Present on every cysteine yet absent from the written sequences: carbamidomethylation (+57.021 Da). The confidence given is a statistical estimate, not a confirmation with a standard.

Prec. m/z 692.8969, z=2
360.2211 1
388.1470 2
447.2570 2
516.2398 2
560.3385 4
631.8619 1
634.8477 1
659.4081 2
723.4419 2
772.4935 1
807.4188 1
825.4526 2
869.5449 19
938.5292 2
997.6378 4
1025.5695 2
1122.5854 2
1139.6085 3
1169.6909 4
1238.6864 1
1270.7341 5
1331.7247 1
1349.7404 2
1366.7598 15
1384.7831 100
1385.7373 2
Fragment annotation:
y3 360.2211
y4 447.2570
y5 560.3385
y6 659.4081
y7 772.4935
y8 869.5449
y9 997.6378
y11 1169.6909
y12 1270.7341
b4 388.1470
b5 516.2398
b8 825.4526
b9 938.5292
b10 1025.5695
b11 1139.6085
b12 1238.6864
b11-NH3 1122.5854
p 1384.7831
Top hit: NTGDKPLVLSNVK, probability 0.99
Elemental formula: C60H105N17O20 | Intensity explained: 86% | Cleavages seen: 11 of 12 | Precursor neutral mass: 1383.779 Da | Specificity: one end was not made by the enzyme

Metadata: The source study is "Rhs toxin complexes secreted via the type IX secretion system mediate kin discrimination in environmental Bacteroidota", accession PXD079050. In terms of species, the sample is from Chryseobacterium nematophagum. Experimental condition: material: culture supernatant (secreted proteins); genotype: wild type; time: overnight culture; extract: TCA precipitation. The proteins had been digested by trypsin. MS instrument: timsTOF HT.